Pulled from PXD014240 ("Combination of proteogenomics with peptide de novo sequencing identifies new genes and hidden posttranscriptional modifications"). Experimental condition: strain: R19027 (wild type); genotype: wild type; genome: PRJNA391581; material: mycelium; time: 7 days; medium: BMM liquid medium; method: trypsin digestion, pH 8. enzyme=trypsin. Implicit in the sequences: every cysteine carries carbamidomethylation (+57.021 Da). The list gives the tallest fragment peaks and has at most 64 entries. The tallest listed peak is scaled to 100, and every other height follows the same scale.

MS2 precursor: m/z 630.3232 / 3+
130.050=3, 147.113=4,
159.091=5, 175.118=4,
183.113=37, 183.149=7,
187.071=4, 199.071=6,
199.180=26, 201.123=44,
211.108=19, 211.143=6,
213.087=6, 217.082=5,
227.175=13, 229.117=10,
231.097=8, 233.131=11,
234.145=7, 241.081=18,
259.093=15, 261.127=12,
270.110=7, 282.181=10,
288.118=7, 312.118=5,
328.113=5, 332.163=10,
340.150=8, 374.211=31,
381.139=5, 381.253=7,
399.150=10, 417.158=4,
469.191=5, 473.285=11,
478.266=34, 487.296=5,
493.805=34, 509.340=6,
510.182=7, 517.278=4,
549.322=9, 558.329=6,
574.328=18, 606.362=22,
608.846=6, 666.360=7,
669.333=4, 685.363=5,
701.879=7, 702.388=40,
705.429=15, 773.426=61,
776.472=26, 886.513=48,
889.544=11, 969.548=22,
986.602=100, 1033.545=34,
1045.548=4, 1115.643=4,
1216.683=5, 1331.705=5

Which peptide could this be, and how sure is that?
EVEEADTEPLAVKPFSK
Conf.: 99%

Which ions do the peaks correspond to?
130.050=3 unknown, 147.113=4 y1,
159.091=5 unknown, 175.118=4 unknown,
183.113=37 unknown, 183.149=7 internal-PL-28,
187.071=4 internal-AD, 199.071=6 internal-DT-18,
199.180=26 unknown, 201.123=44 a2,
211.108=19 b2-18, 211.143=6 internal-PL,
213.087=6 internal-TE-18, 217.082=5 internal-DT,
227.175=13 unknown, 229.117=10 b2,
231.097=8 internal-TE, 233.131=11 unknown,
234.145=7 y2, 241.081=18 internal-EE-18,
259.093=15 internal-EE, 261.127=12 unknown,
270.110=7 internal-ADT-18, 282.181=10 internal-PLA,
288.118=7 internal-ADT, 312.118=5 unknown,
328.113=5 unknown, 332.163=10 unknown,
340.150=8 b3-18, 374.211=31 unknown,
381.139=5 unknown, 381.253=7 unknown,
399.150=10 unknown, 417.158=4 internal-EADT,
469.191=5 b4-18, 473.285=11 unknown,
478.266=34 y4, 487.296=5 unknown,
493.805=34 y9^2, 509.340=6 internal-PLAVK,
510.182=7 unknown, 517.278=4 unknown,
549.322=9 y10-18^2, 558.329=6 y10^2,
574.328=18 unknown, 606.362=22 y5,
608.846=6 y11^2, 666.360=7 y12^2,
669.333=4 unknown, 685.363=5 unknown,
701.879=7 y13^2, 702.388=40 unknown,
705.429=15 y6, 773.426=61 unknown,
776.472=26 y7, 886.513=48 unknown,
889.544=11 y8, 969.548=22 unknown,
986.602=100 y9, 1033.545=34 unknown,
1045.548=4 unknown, 1115.643=4 y10,
1216.683=5 y11, 1331.705=5 y12
Probable second peptide in the scan: LIM(+15.99)LAQTGQLR (2+), giving y1 175.118, b2 227.175, b3 374.211, y4 473.285, b4 487.296, y5 574.328, y6 702.388, y7 773.426, y8 886.513, y9 1033.545